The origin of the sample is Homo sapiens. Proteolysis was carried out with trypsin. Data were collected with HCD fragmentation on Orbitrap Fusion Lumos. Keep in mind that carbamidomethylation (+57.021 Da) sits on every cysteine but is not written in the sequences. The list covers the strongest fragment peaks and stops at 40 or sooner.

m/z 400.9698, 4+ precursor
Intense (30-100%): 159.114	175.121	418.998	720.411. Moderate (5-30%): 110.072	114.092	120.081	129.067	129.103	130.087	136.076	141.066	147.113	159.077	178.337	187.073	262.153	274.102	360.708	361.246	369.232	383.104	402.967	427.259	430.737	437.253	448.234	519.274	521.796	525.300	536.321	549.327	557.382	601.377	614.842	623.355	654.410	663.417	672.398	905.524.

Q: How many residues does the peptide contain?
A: Number of residues: 15.

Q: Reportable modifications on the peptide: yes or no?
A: No modifications to list.

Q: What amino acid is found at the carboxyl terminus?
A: R, that is, arginine.

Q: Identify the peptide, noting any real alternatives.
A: SVGESVHGKPSVVYR
Chance of being right: 0.99
Close rivals: none

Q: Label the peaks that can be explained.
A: 110.072 is immonium H | 136.076 is immonium Y | 159.077 is internal GE-CO | 159.114 is a2 | 175.121 is y1 | 187.073 is internal GE | 360.708 is y6²⁺ | 437.253 is y3 | 521.796 is y9²⁺ | 536.321 is y4 | 614.842 is y11²⁺ | 623.355 is y5 | 720.411 is y6 | 905.524 is y8

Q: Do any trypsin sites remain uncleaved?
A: None present.

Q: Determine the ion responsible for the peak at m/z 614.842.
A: Ion y11²⁺ is the peak at m/z 614.842: the last 11 residues (SVHGKPSVVYR), charge 2+.

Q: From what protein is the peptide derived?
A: Protein RER1 (RER1, O15258), residues 6 to 20.